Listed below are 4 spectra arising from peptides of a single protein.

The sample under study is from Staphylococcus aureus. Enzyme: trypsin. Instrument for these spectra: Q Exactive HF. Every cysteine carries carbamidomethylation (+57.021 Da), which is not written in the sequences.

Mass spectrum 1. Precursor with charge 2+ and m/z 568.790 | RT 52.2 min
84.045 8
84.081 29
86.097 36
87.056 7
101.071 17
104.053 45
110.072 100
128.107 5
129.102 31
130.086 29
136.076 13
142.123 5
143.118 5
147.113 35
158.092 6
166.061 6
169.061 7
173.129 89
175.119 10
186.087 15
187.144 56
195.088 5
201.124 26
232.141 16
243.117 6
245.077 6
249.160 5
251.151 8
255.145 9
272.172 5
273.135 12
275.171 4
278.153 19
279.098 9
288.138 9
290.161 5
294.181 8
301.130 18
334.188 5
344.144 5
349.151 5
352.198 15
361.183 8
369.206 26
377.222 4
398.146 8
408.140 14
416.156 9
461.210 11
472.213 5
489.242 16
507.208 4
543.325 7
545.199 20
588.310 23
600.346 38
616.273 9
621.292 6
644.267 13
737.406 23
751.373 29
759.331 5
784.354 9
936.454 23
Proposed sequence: SLGQYVQEGR
Estimated confidence: 99%
Matched peaks: {"84.045": "imm. E-18", "86.097": "imm. L/I", "101.071": "imm. Q", "136.076": "imm. Y", "158.092": "y1-17", "173.129": "a2", "175.119": "y1", "201.124": "b2", "232.141": "y2", "349.151": "internal GQY", "361.183": "y3", "472.213": "y4-17", "489.242": "y4", "588.310": "y5", "751.373": "y6", "936.454": "y8"}

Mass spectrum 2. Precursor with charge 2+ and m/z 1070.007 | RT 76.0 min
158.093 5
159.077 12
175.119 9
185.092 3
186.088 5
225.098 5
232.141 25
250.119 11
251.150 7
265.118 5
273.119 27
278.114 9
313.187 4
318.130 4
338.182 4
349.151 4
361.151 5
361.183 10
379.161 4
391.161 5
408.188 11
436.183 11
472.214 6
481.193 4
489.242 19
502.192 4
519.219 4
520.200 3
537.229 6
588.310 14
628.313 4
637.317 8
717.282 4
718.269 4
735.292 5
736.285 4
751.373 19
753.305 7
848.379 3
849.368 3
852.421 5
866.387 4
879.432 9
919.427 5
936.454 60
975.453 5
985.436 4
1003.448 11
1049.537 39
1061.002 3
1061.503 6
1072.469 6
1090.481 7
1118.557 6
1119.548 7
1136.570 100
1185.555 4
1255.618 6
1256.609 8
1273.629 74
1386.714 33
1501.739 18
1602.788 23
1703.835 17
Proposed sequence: SANYTTDLHSLGQYVQEGR
Estimated confidence: 99%
Matched peaks: {"158.093": "y1-17", "159.077": "b2", "175.119": "y1", "186.088": "internal AN", "225.098": "internal HS", "232.141": "y2", "250.119": "internal NY-28", "251.150": "internal LH", "265.118": "internal YT", "273.119": "b3", "278.114": "internal NY", "318.130": "internal TTD", "338.182": "internal LHS", "349.151": "internal ANY", "361.151": "internal NYT-18", "361.183": "y3", "379.161": "internal NYT", "408.188": "a4", "436.183": "b4", "472.214": "y4-17", "481.193": "internal YTTD", "489.242": "y4", "519.219": "b5-18", "520.200": "b5-17", "537.229": "b5", "588.310": "y5", "628.313": "y11-18^2", "637.317": "y11^2", "735.292": "b7-18", "736.285": "b7-17", "751.373": "y6", "753.305": "b7", "848.379": "b8-18", "849.368": "b8-17", "852.421": "y15^2", "866.387": "b8", "879.432": "y7", "919.427": "y8-17", "936.454": "y8", "975.453": "a9", "985.436": "b9-18", "1003.448": "b9", "1049.537": "y9", "1061.002": "parent-18^2", "1061.503": "parent-17^2", "1072.469": "b10-18", "1090.481": "b10", "1118.557": "y10-18", "1119.548": "y10-17", "1136.570": "y10", "1185.555": "b11-18", "1255.618": "y11-18", "1256.609": "y11-17", "1273.629": "y11", "1386.714": "y12", "1501.739": "y13", "1602.788": "y14", "1703.835": "y15"}

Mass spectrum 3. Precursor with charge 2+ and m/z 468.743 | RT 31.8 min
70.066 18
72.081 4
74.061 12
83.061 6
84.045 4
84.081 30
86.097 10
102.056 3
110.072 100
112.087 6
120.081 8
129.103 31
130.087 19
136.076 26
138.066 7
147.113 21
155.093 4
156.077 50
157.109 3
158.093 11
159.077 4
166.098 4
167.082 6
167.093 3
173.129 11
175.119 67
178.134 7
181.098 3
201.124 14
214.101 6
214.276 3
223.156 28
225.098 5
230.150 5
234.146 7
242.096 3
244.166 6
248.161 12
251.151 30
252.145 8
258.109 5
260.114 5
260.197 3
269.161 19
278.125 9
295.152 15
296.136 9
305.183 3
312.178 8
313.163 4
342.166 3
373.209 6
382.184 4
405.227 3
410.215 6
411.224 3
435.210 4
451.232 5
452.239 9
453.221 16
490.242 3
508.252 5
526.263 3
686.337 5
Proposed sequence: HLSSTYTK
Estimated confidence: 95%
Matched peaks: {"74.061": "imm. T", "84.081": "imm. K-17", "86.097": "imm. L/I", "110.072": "imm. H", "129.103": "y1-18", "130.087": "y1-17", "136.076": "imm. Y", "147.113": "y1", "223.156": "a2", "230.150": "y2-18", "248.161": "y2", "251.151": "b2", "411.224": "y3", "508.252": "b5-18", "526.263": "b5", "686.337": "y6"}

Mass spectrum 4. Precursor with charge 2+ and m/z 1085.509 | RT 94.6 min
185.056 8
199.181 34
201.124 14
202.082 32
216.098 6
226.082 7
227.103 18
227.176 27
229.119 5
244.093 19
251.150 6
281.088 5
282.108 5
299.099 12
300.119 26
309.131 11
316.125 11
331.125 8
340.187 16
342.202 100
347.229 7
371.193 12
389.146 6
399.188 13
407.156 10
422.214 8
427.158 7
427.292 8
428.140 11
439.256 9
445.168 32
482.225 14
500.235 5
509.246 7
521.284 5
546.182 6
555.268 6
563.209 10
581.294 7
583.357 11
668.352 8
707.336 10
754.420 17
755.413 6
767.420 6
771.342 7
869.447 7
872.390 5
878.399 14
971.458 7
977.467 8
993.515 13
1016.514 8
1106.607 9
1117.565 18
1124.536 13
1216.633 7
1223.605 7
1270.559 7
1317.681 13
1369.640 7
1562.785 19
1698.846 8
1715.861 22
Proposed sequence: NSNEYPEIVFVGNHLSSTY
Estimated confidence: 99%
Matched peaks: {"185.056": "b2-17", "202.082": "b2", "299.099": "b3-17", "309.131": "internal GNH", "316.125": "b3", "331.125": "internal SNE", "340.187": "internal PEI", "342.202": "internal EIV", "389.146": "internal NEY-18", "407.156": "internal NEY", "422.214": "internal GNHL", "427.158": "b4-18", "428.140": "b4-17", "439.256": "internal PEIV", "445.168": "b4", "707.336": "y6", "878.399": "y8", "977.467": "y9", "1124.536": "y10", "1223.605": "y11", "1562.785": "y14"}

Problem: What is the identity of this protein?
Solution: Glucose-6-phosphate isomerase (pgi, P64194).

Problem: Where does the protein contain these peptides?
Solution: NSNEYPEIVFVGNHLSSTY (101-119), HLSSTYTK (114-121), SANYTTDLHSLGQYVQEGR (298-316), SLGQYVQEGR (307-316).

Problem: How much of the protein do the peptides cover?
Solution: 9%, that is 40 of 443 residues.